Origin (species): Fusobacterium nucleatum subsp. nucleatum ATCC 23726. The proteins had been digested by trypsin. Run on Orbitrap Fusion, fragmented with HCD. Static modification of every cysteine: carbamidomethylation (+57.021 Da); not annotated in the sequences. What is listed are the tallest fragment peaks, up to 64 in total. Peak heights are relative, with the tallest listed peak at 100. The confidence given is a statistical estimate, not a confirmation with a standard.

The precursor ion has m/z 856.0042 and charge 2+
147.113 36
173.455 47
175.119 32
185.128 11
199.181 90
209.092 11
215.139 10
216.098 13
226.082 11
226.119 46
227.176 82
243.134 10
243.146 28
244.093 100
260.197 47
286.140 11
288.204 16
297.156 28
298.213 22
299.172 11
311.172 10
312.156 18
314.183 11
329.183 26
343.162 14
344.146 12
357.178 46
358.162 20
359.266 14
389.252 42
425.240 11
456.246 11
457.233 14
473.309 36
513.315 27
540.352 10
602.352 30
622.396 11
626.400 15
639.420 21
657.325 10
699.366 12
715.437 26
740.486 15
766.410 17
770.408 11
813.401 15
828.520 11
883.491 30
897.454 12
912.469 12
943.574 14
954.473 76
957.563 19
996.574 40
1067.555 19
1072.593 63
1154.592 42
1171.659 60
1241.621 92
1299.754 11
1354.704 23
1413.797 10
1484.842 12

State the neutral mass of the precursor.
Neutral mass: 1709.994 Da; formula: (m/z − 1.00728) × 2.

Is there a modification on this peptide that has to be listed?
No reportable modification.

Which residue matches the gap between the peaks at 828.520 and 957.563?
Gap 129.043: glutamate (E), residue mass 129.043.

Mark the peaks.
y1 +K (147.113) | y2 +L (260.197) | y3 +V (359.266) | y4 +N (473.309) | y5 +E (602.352) | y6 +I (715.437) | y7 +I (828.520) | y8 +E (957.563) | y9 +D (1072.593) | y10 +V (1171.659) | y11 +K (1299.754) | y12 +N (1413.797) | y13 +A (1484.842) | b2 +IL (227.176) | b3 +A (298.213) | b5 +NK (540.352) | b6 +V (639.420) | b8 +DE (883.491) | b9 +I (996.574) | b6-NH3 (622.396) | a2 (199.181) | internal LAN (299.172) | internal ANK (314.183) | internal ENV (343.162) | internal VDE (344.146) | internal IEN (357.178) | internal DEI (358.162) | internal IENV (456.246) | internal VDEI (457.233)

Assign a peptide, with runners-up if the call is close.
ILANKVDEIIENVLK
Confidence: 99%
Could also be: none in contention

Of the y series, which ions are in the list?
y1, y2, y3, y4, y5, y6, y7, y8, y9, y10, y11, y12 and y13.

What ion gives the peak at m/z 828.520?
For m/z 828.520, the assignment is y7: the last 7 residues (IIENVLK), charge 1+.

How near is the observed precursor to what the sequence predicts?
From the calculated m/z, 856.0036, an error of +0.6 ppm follows.